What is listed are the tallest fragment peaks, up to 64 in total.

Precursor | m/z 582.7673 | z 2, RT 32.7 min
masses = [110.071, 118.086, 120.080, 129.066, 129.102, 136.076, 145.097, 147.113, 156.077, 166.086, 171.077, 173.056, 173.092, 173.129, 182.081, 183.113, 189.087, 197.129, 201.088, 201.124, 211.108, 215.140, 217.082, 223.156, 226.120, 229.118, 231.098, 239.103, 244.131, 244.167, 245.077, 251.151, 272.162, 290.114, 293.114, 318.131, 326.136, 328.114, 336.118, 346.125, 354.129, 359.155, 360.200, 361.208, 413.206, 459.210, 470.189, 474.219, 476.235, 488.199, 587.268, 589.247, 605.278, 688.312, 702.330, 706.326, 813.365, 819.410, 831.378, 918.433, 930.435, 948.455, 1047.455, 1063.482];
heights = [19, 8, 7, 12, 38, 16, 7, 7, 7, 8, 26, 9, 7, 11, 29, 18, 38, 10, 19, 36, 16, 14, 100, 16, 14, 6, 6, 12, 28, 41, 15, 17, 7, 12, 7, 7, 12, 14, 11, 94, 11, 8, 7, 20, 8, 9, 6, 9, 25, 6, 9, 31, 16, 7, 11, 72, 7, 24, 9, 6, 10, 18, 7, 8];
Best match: TDEITEDKDV
Reliability: 99%
Competing matches: none found
Chemical formula: C47H77N11O23
Calculated monoisotopic mass: 1163.5194 Da
Precursor mass error: +0.6 ppm
Matched intensity: 52%
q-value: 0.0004
Order not shown by the fragments: K8-D9
Ions assigned:
- y1 +V, 118.086
- y3 +KD, 361.208
- y4 +D, 476.235
- y5 +E, 605.278
- y6 +T, 706.326
- y7 +I, 819.410
- y8 +E, 948.455
- y9 +D, 1063.482
- b2 +TD, 217.082
- b3 +E, 346.125
- b4 +I, 459.210
- b9, 1047.455
- y5-H2O, 587.268
- y6-H2O, 688.312
- y8-H2O, 930.435
- b3-H2O, 328.114
- a2, 189.087
- a3, 318.131
- int IT-H2O, 197.129
- int IT, 215.140
- int TE, 231.098
- int DK, 244.131
- int DE, 245.077
- int DKD, 359.155
- int TEDK, 474.219
- int EDKD, 488.199

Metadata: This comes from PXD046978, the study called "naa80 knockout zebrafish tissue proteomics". Material from Danio rerio was analysed. Experimental condition: material: gut; genotype: wild type. Digestion enzyme: trypsin. For these measurements the instrument was Orbitrap Exploris 480 and fragmentation was done by HCD.